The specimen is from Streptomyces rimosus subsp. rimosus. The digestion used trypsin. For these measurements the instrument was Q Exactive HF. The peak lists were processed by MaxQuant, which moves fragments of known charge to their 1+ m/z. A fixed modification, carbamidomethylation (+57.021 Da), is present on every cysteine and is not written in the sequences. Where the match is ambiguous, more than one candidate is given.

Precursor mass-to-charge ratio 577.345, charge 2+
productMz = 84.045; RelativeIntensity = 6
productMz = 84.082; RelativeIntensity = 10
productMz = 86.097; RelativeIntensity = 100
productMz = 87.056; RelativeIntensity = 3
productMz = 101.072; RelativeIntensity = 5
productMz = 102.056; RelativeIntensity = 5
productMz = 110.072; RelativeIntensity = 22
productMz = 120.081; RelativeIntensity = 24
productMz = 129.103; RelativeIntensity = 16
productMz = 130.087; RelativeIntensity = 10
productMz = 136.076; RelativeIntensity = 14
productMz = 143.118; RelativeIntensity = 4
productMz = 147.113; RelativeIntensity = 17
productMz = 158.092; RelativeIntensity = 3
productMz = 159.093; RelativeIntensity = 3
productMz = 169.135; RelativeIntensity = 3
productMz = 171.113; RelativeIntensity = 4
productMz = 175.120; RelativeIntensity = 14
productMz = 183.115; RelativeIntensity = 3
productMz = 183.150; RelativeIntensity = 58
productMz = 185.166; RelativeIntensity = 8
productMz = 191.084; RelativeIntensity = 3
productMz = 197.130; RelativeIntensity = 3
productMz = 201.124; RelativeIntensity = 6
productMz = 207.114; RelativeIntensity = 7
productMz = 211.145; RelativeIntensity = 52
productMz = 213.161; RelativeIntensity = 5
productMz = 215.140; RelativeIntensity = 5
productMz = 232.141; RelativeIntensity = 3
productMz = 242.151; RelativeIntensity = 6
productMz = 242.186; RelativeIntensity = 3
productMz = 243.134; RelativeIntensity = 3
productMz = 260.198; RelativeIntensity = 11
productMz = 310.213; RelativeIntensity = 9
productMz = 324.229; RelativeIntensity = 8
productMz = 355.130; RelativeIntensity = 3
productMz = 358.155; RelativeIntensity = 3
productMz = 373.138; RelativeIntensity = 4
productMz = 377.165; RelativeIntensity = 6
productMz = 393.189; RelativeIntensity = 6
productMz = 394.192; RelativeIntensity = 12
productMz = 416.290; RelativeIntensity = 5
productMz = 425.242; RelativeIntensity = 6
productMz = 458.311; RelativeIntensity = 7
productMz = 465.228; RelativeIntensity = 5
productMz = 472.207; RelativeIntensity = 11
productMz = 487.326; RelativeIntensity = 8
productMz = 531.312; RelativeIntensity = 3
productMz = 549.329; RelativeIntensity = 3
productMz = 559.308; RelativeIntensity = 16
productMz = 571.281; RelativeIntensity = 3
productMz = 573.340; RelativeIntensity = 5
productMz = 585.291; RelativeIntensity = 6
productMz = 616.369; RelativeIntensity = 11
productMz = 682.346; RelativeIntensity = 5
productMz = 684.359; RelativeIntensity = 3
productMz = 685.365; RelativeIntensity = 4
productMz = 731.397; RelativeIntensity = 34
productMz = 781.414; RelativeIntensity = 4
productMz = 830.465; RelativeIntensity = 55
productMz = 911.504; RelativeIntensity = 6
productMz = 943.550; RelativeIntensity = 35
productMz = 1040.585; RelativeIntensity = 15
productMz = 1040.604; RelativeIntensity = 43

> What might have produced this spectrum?
  LPLVDEAGVLK (0.99)

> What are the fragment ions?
[(84.045, "Imm-E-H2O"), (84.082, "Imm-K-NH3"), (86.097, "Imm-L/I"), (102.056, "Imm-E"), (129.103, "y1-H2O"), (130.087, "y1-NH3"), (147.113, "y1"), (183.150, "a2"), (185.166, "LV-CO internal"), (211.145, "b2"), (213.161, "LV internal"), (242.186, "y2-H2O"), (260.198, "y2"), (310.213, "PLV internal"), (324.229, "b3"), (373.138, "DEAG internal"), (416.290, "y4"), (425.242, "PLVD internal"), (487.326, "y5"), (616.369, "y6"), (731.397, "y7"), (830.465, "y8"), (943.550, "y9"), (1040.604, "y10")]